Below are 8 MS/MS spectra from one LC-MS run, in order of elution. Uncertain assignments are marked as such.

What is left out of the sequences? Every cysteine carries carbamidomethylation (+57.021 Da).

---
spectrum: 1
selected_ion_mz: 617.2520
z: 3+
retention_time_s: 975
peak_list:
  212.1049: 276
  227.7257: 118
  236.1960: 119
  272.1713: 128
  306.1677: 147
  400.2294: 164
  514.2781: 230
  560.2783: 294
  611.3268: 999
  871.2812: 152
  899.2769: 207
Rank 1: YDCHYCPNEPNQPR
Reliability: fairly confident
Lower-ranked matches: -
Matched intensity: 81% | Neutral mass: 1848.734 Da
Peaks accounted for:
212.1049: int. PN
272.1713: y2
306.1677: y5 2+
400.2294: y3
514.2781: y4
611.3268: y5
871.2812: a6
899.2769: b6

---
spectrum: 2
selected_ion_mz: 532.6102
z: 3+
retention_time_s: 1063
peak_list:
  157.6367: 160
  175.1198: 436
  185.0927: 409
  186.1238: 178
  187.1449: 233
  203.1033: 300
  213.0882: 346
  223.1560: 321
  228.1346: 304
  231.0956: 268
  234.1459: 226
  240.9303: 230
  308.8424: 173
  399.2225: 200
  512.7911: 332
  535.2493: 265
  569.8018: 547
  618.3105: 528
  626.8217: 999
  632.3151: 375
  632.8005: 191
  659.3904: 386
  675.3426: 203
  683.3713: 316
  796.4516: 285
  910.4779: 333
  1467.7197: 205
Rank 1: ETINDLNHNEIKR
Reliability: confident
Lower-ranked matches: -
Matched intensity: 58% | Neutral mass: 1594.809 Da
Peaks accounted for:
175.1198: y1
203.1033: a2
213.0882: b2-H2O
228.1346: int. IN
231.0956: b2
569.8018: y9 2+
618.3105: y10-NH3 2+
626.8217: y10 2+
659.3904: y5
683.3713: y11 2+
796.4516: y6
910.4779: y7

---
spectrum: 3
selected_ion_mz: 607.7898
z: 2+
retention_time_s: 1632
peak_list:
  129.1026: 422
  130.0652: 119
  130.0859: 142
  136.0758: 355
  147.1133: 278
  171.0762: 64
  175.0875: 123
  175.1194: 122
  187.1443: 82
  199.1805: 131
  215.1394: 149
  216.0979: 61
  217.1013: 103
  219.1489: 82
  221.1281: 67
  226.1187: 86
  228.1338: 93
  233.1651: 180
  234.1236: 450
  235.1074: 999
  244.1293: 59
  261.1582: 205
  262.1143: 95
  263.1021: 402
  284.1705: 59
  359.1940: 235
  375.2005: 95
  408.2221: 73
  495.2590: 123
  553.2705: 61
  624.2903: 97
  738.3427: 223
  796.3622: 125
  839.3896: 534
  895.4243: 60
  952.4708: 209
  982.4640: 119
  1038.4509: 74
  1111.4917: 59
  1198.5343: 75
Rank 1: DFLTNESFNK
Reliability: confident
Lower-ranked matches: -
Matched intensity: 57% | Neutral mass: 1213.565 Da
Peaks accounted for:
129.1026: y1-H2O
130.0859: y1-NH3
147.1133: y1
187.1443: int. LT-CO
215.1394: int. LT
216.0979: int. TN
235.1074: a2
244.1293: y2-NH3
261.1582: y2
263.1021: b2
408.2221: y3
495.2590: y4
624.2903: y5
738.3427: y6
839.3896: y7
952.4708: y8

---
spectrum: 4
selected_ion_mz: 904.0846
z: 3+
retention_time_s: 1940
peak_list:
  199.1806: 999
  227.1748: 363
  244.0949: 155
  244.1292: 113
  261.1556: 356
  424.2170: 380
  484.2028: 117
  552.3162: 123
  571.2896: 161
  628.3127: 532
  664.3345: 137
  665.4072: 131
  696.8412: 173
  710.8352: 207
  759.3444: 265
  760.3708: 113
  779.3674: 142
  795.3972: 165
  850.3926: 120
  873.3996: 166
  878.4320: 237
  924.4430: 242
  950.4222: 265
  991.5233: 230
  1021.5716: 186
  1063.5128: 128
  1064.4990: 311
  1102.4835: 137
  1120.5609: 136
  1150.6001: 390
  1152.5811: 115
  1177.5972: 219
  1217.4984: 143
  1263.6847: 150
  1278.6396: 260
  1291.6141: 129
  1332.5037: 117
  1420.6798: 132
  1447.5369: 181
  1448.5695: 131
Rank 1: IISTLHLNEELDDDDNNMGFYNK
Reliability: confident
Lower-ranked matches: -
Matched intensity: 56% | Neutral mass: 2709.232 Da
Peaks accounted for:
199.1806: a2
227.1748: b2
244.0949: int. NE
244.1292: y2-NH3
261.1556: y2
424.2170: y3
571.2896: y4
628.3127: y5
665.4072: b6
759.3444: y6
873.3996: y7
1021.5716: b9
1102.4835: y9
1150.6001: b10
1217.4984: y10
1263.6847: b11
1332.5037: y11
1447.5369: y12

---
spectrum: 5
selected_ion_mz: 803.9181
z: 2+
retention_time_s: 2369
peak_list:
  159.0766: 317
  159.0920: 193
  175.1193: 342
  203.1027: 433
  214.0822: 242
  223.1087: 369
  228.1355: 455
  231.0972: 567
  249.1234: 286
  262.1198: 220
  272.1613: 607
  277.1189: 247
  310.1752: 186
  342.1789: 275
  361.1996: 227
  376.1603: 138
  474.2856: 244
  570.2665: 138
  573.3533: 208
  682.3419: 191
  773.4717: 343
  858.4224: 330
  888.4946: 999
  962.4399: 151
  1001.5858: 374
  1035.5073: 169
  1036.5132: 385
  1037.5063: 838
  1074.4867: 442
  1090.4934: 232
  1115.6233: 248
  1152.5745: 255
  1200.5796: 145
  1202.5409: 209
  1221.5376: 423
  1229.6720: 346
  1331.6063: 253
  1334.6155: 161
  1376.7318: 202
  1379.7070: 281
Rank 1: TEFNNIDSLVIWR
Reliability: confident
Lower-ranked matches: -
Matched intensity: 41% | Neutral mass: 1605.822 Da
Peaks accounted for:
159.0920: immonium W
175.1193: y1
203.1027: a2
231.0972: b2
342.1789: int. NNI
361.1996: y2
376.1603: int. FNN
474.2856: y3
573.3533: y4
773.4717: y6
888.4946: y7
1001.5858: y8
1115.6233: y9
1229.6720: y10
1376.7318: y11

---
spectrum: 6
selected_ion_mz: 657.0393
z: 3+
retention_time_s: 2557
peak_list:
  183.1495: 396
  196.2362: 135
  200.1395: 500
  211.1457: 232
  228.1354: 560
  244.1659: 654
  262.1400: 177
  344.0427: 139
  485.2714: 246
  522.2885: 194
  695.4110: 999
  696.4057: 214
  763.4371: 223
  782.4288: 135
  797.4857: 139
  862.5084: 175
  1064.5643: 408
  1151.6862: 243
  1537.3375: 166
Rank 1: KENLPIPLSDVQIFLDK
Reliability: fairly confident
Lower-ranked matches: -
Matched intensity: 69% | Neutral mass: 1968.096 Da
Peaks accounted for:
183.1495: int. LP-CO
200.1395: int. NL-CO
211.1457: int. LP
228.1354: int. NL
262.1400: y2
485.2714: b4
522.2885: y4
695.4110: b6
763.4371: y6
862.5084: y7
1064.5643: y9

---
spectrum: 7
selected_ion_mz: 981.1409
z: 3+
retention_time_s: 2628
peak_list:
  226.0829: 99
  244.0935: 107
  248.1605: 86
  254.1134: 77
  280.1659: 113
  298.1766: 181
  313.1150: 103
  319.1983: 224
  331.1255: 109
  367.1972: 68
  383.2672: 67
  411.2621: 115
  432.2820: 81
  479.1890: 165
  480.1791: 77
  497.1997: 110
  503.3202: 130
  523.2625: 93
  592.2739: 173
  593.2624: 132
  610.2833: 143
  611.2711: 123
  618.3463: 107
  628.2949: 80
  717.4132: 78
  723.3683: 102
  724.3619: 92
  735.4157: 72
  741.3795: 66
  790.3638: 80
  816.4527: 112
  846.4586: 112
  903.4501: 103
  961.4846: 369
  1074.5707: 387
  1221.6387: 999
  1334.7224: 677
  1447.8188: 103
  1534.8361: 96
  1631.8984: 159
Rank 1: ITAFVPGDGCLNFIDENDEVLVSGFGR
Reliability: tentative
Lower-ranked matches: -
Neutral mass: 2940.401 Da
Peaks accounted for:
523.2625: y5
717.4132: y7-H2O
735.4157: y7

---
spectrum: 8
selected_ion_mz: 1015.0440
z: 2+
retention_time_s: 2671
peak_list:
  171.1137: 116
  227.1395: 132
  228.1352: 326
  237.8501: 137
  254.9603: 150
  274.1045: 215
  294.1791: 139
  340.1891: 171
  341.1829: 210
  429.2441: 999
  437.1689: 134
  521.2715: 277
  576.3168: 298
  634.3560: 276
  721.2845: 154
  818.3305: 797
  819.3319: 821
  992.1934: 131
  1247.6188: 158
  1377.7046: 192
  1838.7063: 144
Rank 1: [Acetyl]-ALNPTLIQGNEFLFPANK
Reliability: fairly confident
Lower-ranked matches: -
Matched intensity: 48% | Neutral mass: 2028.073 Da
Peaks accounted for:
227.1395: b2
228.1352: int. LN
341.1829: b3
429.2441: y4
521.2715: b5-H2O
576.3168: y5
634.3560: b6-H2O
1247.6188: y11-NH3
1377.7046: y12

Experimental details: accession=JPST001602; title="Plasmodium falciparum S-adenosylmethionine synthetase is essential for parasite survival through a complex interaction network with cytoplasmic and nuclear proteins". The sample: organism: Plasmodium falciparum; strain: NF54; extract: streptavidin pull-down of biotinylated proteins; method: nanoLC-MS/MS Orbitrap Exploris 480 DDA positive mode. Proteolysis: trypsin. MS/MS fragmentation: HCD.